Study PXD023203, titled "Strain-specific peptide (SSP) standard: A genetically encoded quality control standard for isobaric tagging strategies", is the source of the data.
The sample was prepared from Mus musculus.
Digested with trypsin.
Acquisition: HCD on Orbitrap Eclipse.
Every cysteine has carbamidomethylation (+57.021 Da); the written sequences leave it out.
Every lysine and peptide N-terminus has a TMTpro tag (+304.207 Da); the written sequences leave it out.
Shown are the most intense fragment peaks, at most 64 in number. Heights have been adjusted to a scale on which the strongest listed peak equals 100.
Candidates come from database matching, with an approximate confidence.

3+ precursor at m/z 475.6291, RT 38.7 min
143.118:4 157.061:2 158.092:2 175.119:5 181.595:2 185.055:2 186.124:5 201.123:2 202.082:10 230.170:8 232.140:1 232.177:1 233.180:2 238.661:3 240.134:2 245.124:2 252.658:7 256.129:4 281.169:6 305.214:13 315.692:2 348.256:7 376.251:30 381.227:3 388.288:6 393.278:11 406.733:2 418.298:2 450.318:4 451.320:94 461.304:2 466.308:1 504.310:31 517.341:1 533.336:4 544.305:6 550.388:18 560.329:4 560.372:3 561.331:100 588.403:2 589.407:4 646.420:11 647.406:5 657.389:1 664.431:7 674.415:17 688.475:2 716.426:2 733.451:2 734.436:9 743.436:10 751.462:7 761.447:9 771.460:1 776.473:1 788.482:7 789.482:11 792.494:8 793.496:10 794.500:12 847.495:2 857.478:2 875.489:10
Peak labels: 451.320 y1 | 550.388 y2 | 664.431 y3 | 751.462 y4 | 376.251 b1 | 504.310 b2 | 561.331 b3 | 674.415 b4 | 761.447 b5 | 875.489 b6 | 646.420 y3-H2O | 647.406 y3-NH3 | 733.451 y4-H2O | 734.436 y4-NH3 | 544.305 b3-NH3 | 657.389 b4-NH3 | 743.436 b5-H2O | 857.478 b6-H2O | 348.256 a1 | 533.336 a3 | 847.495 a6 | 201.123 LS internal | 202.082 SN internal | 305.214 tag ion
Likeliest peptide: AQGLSNVK - 0.99
Mods: only the fixed ones
Calculated mass: 1423.8644 Da
Precursor error: +0.7 ppm
Protein match: Methyltransferase-like 26 (Mettl26, Q9DCS2)
Location: 73-80
Species: Mus musculus
Neutral mass: 1423.865 Da
Order not shown by the fragments: none